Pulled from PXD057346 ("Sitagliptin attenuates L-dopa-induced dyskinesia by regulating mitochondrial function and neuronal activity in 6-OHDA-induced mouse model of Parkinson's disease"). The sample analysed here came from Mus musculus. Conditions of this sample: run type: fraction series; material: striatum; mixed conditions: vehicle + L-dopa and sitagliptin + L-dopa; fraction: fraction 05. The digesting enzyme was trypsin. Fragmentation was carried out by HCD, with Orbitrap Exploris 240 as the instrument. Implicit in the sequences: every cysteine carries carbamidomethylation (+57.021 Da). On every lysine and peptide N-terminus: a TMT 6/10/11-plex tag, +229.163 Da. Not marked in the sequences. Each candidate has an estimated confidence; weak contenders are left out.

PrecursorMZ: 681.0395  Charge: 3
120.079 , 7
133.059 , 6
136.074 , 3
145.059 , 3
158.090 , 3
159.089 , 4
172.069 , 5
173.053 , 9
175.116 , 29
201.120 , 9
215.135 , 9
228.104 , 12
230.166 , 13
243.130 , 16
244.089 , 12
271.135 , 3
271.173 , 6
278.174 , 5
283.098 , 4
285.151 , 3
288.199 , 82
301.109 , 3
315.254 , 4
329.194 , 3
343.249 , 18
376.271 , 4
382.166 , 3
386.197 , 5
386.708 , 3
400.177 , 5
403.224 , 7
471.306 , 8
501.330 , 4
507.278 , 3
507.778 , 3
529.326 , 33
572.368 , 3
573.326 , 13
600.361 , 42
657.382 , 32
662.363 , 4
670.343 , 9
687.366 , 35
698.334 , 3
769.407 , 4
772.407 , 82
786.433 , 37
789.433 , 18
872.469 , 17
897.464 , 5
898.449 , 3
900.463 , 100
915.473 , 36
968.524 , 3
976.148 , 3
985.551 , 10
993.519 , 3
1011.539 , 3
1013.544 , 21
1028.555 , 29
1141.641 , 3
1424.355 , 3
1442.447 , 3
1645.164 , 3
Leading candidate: LWAGDQILEVNGIDLR, confident
Modified residues: only the fixed ones; Molecular formula: C89[13C]4H150N23[15N]O27; Explained intensity: 87%; Cleavages seen: 14 of 15; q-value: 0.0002; Protein match: Multiple PDZ domain protein (Mpdz, Q8VBX6); Protein's organism: Mus musculus; Precursor neutral mass: 2040.097 Da
Peak annotations: {"145.059": "GD-CO internal", "158.090": "y1-NH3", "159.089": "Imm-W", "172.069": "NG internal", "173.053": "GD internal", "175.116": "y1", "215.135": "LE-CO internal", "230.166": "tag ion", "243.130": "LE internal", "244.089": "DQ internal", "271.135": "VNG internal", "271.173": "y2-NH3", "285.151": "NGI internal", "288.199": "y2", "301.109": "GDQ internal", "315.254": "a1", "343.249": "b1", "386.197": "y3-NH3", "400.177": "EVNG internal", "403.224": "y3", "501.330": "a2", "529.326": "b2", "572.368": "a3", "573.326": "y5", "600.361": "b3", "657.382": "b4", "670.343": "y6-NH3", "687.366": "y6", "769.407": "y7-NH3", "772.407": "b5", "786.433": "y7", "872.469": "a6", "897.464": "y8-H2O", "898.449": "y8-NH3", "900.463": "b6", "915.473": "y8", "985.551": "a7", "1011.539": "y9-NH3", "1013.544": "b7", "1028.555": "y9", "1141.641": "y10"}